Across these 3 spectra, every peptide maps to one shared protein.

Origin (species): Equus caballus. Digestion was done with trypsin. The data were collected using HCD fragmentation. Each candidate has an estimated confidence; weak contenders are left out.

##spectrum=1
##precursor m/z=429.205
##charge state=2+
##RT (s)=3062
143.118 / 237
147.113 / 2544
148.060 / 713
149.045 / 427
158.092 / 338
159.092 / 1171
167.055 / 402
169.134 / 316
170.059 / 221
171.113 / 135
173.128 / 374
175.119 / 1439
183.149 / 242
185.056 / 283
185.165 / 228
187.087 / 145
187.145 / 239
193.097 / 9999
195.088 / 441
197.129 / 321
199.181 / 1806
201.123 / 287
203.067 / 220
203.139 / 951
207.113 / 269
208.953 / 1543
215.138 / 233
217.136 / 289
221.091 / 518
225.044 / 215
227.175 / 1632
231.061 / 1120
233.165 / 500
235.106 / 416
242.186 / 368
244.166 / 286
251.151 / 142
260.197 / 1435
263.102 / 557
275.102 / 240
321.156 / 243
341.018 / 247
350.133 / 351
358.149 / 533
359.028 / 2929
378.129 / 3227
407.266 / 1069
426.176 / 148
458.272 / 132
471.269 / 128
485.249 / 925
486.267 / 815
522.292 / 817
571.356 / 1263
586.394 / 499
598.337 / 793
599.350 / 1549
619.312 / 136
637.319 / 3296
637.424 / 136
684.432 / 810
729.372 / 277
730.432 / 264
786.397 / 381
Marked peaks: 147.113 = y1 +K | 260.197 = y2 +I | 407.266 = y3 +F | 522.292 = y4 +D | 637.319 = y5 +D | 221.091 = b2 +GY | 242.186 = y2-H2O | 619.312 = y5-H2O | 193.097 = a2 | 378.129 = int(DDF)
Sequences that fit:
#1 GYDDFIK [98%]

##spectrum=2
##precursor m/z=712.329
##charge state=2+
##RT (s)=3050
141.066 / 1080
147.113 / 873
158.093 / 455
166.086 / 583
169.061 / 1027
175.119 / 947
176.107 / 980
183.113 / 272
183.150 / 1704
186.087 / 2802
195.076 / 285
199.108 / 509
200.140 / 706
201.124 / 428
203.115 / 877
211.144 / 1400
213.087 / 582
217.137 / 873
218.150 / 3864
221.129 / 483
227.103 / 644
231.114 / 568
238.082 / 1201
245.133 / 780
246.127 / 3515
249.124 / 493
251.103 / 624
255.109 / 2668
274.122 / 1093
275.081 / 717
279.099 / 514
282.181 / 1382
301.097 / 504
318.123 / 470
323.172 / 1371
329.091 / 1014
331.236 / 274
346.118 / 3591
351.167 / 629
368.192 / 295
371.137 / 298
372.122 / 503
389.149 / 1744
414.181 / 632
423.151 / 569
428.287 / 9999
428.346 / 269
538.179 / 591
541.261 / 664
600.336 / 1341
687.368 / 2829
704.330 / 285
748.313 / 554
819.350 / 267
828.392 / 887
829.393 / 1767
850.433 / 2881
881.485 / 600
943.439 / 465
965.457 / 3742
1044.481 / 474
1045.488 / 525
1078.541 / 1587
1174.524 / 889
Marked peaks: 147.113 = y1 +K | 218.150 = y2 +A | 331.236 = y3 +I | 428.287 = y4 +P | 600.336 = y6 +GD | 687.368 = y7 +S | 850.433 = y8 +Y | 965.457 = y9 +D | 1078.541 = y10 +L | 186.087 = b2 +AN | 346.118 = b3 +C(+57.02) | 200.140 = y2-H2O | 201.124 = y2-NH3 | 169.061 = b2-NH3 | 329.091 = b3-NH3 | 158.093 = a2 | 318.123 = a3 | 183.150 = int(PI-CO) | 211.144 = int(PI) | 213.087 = int(DP) | 246.127 = int(C(+57.02)L-CO) | 251.103 = int(YS) | 274.122 = int(C(+57.02)L) | 275.081 = int(NC(+57.02)) | 279.099 = int(DY) | 282.181 = int(PIA) | 389.149 = int(C(+57.02)LD) | 423.151 = int(DYSG)
Sequences that fit:
#1 ANC(+57.02)LDYSGDPIAK [99%]

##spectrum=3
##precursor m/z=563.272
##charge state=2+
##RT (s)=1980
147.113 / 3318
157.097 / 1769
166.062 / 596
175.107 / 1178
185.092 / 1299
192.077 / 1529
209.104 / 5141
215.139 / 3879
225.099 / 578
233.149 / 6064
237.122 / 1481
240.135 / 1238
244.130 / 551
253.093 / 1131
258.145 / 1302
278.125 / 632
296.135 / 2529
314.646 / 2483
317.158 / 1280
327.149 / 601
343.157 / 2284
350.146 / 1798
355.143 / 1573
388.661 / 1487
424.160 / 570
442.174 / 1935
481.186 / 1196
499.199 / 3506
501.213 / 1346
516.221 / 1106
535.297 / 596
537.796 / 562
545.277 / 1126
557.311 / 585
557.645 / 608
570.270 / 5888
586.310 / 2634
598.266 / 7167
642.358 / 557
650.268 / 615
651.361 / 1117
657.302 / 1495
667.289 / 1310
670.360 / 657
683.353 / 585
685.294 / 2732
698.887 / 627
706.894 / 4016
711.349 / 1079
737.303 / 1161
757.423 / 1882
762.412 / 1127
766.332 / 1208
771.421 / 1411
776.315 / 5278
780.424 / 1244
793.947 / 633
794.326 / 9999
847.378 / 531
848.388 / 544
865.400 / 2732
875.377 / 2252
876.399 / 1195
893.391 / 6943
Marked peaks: 233.149 = y2 +LT | 209.104 = b2 +AH | 296.135 = b3 +S | 650.268 = b6 +PPC(+57.02) | 737.303 = b7 +S | 794.326 = b8 +G | 893.391 = b9 +V | 215.139 = y2-H2O | 278.125 = b3-H2O | 776.315 = b8-H2O | 388.661 = b8-H2O++ | 875.377 = b9-H2O | 766.332 = a8 | 865.400 = a9 | 244.130 = int(SGV) | 355.143 = int(PPC(+57.02)) | 442.174 = int(SPPC(+57.02)) | 499.199 = int(PPC(+57.02)SG) | 501.213 = int(PC(+57.02)SGV) | 598.266 = int(PPC(+57.02)SGV)
Sequences that fit:
#1 AHSPPC(+57.02)SGVLT [99%]

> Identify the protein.
Di-N-acetylchitobiase (CTBS, F6TSN2).

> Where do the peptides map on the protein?
GYDDFIK (231-237), AHSPPCSGVLT (272-282), ANCLDYSGDPIAK (352-364).

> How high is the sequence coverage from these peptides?
Coverage by residue: 31 of 378 (8%).